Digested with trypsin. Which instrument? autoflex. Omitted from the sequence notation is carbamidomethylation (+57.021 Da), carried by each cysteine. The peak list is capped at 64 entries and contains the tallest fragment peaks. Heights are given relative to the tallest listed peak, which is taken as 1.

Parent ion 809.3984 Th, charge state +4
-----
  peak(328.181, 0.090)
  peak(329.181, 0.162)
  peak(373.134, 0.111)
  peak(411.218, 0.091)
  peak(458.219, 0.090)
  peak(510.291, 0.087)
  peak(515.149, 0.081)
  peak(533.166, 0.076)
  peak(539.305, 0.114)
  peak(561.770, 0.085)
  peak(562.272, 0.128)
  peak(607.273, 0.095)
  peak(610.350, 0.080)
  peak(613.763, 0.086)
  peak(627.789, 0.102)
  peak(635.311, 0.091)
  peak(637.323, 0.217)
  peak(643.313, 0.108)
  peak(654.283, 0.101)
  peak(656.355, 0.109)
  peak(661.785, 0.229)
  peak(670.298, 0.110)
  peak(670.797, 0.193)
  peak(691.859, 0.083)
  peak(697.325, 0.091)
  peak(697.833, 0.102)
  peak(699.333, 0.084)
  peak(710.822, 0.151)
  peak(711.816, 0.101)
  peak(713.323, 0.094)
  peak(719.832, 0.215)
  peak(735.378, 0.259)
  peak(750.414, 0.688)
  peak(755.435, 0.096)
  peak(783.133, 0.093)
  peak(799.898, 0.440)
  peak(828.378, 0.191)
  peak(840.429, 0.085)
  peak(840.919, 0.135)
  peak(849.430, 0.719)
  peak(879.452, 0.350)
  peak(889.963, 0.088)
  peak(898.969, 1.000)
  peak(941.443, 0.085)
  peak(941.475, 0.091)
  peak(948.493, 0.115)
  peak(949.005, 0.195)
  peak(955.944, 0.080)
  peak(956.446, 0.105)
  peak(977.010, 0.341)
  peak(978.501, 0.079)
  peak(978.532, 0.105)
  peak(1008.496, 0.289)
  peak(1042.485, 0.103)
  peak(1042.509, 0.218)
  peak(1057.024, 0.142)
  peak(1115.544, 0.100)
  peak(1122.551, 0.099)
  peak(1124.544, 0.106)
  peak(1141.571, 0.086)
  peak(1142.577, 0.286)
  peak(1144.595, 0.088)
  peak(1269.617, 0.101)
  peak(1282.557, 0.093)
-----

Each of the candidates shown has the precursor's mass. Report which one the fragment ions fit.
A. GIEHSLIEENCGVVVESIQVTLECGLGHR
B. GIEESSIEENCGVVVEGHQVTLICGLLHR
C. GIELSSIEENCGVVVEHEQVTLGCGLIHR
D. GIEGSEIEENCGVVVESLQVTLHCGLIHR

Option A, GIEHSLIEENCGVVVESIQVTLECGLGHR. Looking at matched b and y ions, we get 25 for A, 1 for B, 2 for C and 0 for D.

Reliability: 99%
Assignments:
329.18 → int. SIQ
373.13 → int. EEN
458.22 → int. ESIQ
533.17 → int. EENC
539.31 → y5+
561.77 → b10++
635.31 → y11++
637.32 → b6+
661.79 → b12-NH3++
670.30 → b12++
691.86 → y12++
699.33 → y6+
710.82 → b13-H2O++
719.83 → b13++
735.38 → y13++
750.41 → b7+
799.90 → y14++
828.38 → y7+
840.43 → y15-H2O++
840.92 → y15-NH3++
849.43 → y15++
879.45 → b8+
889.96 → y16-H2O++
898.97 → y16++
941.48 → y8+
948.49 → y17++
977.01 → y18++
1008.50 → b9+
1042.51 → y9+
1057.02 → y19++
1122.55 → b10+
1124.54 → y10-NH3+
1141.57 → y10+
1269.62 → y11+
1282.56 → b11+